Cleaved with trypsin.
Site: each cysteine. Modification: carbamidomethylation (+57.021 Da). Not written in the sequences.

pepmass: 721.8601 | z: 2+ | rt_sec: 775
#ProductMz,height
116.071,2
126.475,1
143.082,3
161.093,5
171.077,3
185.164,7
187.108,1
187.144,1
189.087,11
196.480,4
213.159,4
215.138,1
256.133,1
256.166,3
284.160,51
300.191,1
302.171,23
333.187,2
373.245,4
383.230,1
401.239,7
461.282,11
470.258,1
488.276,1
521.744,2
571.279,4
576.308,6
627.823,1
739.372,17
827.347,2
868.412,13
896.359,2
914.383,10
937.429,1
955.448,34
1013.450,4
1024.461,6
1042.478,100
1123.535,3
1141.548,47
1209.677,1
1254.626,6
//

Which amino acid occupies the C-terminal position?
K (lysine).

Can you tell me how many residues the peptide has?
It has 13 residues.

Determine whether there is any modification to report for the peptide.
No, nothing to report.

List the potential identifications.
- STIVSSEYDSARK [99%]

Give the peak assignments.
1042.478 (y9), 284.160 (b3-H2O), 1141.548 (y10), 955.448 (y8), 302.171 (b3), 739.372 (y6), 868.412 (y7), 461.282 (y4), 189.087 (b2), 401.239 (b4), 185.164 (int. IV-CO), 1254.626 (y11), 1024.461 (y9-H2O), 576.308 (y5), 161.093 (a2), 571.279 (y10^2), 213.159 (int. IV), 373.245 (a4), 171.077 (b2-H2O), 1123.535 (y10-H2O), 521.744 (y9^2), 488.276 (b5), 627.823 (y11^2), 470.258 (b5-H2O), 215.138 (int. TI), 300.191 (int. IVS), 187.108 (int. VS), 383.230 (b4-H2O), 187.144 (int. TI-CO), 937.429 (y8-H2O)

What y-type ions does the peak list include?
y4, y5, y6, y7, y8, y9, y10 and y11.

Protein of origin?
FAD/NAD(P)-binding domain-containing protein (SMACR_05687, A0A8S8ZW16), residues 313 to 325.

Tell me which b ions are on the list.
b2, b3, b4 and b5.

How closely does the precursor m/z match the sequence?
The error is +0.5 ppm relative to the theoretical m/z of 721.8597.